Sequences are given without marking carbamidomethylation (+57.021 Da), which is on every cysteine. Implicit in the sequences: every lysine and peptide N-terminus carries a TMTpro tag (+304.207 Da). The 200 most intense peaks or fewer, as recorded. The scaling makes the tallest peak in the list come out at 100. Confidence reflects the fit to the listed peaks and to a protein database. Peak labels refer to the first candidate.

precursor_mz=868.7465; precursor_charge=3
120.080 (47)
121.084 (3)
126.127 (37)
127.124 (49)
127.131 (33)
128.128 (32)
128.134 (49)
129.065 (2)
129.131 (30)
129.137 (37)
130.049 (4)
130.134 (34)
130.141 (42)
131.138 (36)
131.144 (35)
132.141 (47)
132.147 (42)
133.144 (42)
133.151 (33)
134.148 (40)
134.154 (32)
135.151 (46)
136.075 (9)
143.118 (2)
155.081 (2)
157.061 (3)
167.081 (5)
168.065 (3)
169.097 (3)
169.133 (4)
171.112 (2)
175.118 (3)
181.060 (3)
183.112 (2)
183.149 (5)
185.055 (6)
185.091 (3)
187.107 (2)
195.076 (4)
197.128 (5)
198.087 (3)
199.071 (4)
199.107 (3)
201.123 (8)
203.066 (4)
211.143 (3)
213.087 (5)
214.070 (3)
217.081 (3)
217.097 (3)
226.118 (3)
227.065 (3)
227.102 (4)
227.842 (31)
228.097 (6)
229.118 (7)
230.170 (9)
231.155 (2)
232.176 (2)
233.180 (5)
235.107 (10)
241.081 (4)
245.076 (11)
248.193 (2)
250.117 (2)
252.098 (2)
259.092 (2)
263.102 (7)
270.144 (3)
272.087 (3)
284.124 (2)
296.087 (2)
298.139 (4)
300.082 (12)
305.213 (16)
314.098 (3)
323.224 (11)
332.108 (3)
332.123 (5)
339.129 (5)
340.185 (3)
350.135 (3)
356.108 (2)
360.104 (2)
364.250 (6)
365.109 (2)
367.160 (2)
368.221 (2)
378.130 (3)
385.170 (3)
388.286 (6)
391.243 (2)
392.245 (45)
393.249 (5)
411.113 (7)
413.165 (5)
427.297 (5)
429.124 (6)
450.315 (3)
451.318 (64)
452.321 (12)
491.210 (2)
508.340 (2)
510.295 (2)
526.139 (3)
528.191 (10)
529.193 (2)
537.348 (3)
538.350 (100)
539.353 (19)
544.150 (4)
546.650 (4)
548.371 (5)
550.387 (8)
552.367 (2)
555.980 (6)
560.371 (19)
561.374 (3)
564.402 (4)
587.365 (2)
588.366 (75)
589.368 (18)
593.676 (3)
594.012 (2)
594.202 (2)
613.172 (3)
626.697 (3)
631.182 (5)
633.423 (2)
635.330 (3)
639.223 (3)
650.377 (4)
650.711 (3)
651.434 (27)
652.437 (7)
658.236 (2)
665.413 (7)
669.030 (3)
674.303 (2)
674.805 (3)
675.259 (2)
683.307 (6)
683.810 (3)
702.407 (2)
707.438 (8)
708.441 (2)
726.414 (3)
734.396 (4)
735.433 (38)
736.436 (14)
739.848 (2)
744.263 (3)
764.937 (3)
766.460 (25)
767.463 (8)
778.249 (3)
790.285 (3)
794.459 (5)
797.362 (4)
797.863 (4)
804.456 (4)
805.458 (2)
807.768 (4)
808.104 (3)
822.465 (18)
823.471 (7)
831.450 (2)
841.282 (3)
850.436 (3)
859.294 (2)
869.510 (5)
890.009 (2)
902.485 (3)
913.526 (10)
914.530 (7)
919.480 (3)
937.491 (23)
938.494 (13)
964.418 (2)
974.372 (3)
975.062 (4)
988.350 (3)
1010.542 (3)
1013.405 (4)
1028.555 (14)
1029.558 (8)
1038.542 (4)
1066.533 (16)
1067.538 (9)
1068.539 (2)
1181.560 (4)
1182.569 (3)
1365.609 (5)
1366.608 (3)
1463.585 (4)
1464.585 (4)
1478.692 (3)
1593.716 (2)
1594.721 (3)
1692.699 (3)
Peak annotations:
451.318,y1 +K
538.350,y2 +S
651.434,y3 +I
766.460,y4 +D
913.526,y5 +F
1028.555,y6 +D
392.245,b1 +S
588.366,b3 +PV
735.433,b4 +F
822.465,b5 +S
937.491,b6 +D
1066.533,b7 +E
1181.560,b8 +D
1463.585,b10 +S[Phospho]D
633.423,y3-H2O
1010.542,y6-H2O
804.456,b5-H2O
919.480,b6-H2O
1365.609,b10-H3PO4
1478.692,b11-H3PO4
1593.716,b12-H3PO4
364.250,a1
560.371,a3
707.438,a4
1038.542,a7
169.133,internal-PV-CO
183.112,internal-IS-H2O
185.055,internal-SD-H2O
197.128,internal-PV
201.123,internal-IS
203.066,internal-SD
217.081,internal-DE-CO
217.097,internal-FS-H2O
227.065,internal-DE-H2O
229.118,internal-DL
235.107,internal-FS
245.076,internal-DE
263.102,internal-DF
314.098,internal-SDE-H2O
332.108,internal-SDE
332.123,internal-FSD-H2O
350.135,internal-FSD
360.104,internal-DED
378.130,internal-DFD
491.210,internal-DLDF
120.080,immonium F
305.213,tag ion
126.127,tag reporter
127.124,tag reporter
127.131,tag reporter
128.128,tag reporter
128.134,tag reporter
129.131,tag reporter
129.137,tag reporter
130.134,tag reporter
130.141,tag reporter
131.138,tag reporter
131.144,tag reporter
132.141,tag reporter
132.147,tag reporter
133.144,tag reporter
133.151,tag reporter
134.148,tag reporter
134.154,tag reporter
135.151,tag reporter
121.084,immonium F isotope
393.249,b1 isotope
452.321,y1 isotope
539.353,y2 isotope
561.374,a3 isotope
589.368,b3 isotope
652.437,y3 isotope
708.441,a4 isotope
736.436,b4 isotope
767.463,y4 isotope
805.458,b5-H2O isotope
823.471,b5 isotope
914.530,y5 isotope
938.494,b6 isotope
1029.558,y6 isotope
1067.538,b7 isotope
1068.539,b7 2nd isotope
1182.569,b8 isotope
1366.608,b10-H3PO4 isotope
1464.585,b10 isotope
1594.721,b12-H3PO4 isotope
Ranked matches:
#1 SPVFSDEDS[Phospho]DLDFDISK (secure)
Error: -0.0 ppm; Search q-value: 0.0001; Protein: U3 small nucleolar ribonucleoprotein protein MPP10 (MPHOSPH10, O00566); Protein's organism: Homo sapiens; Measured neutral mass: 2603.218 Da; Order not fixed by the main ion series: P2-V3, S9-D10

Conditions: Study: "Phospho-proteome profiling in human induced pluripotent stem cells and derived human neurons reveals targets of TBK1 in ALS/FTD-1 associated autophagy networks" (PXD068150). Source organism: Homo sapiens. Cell pellets lysed in guanidine HCl, reduced, alkylated, LysC/trypsin digested, TMTpro 18-plex labelled and pooled; TiO2 phosphopeptide enrichment with flow-through kept; high-pH reversed-phase fractionation; Orbitrap LC-MS/MS with HCD MS2. Protein cleavage by trypsin. The data were collected using HCD fragmentation.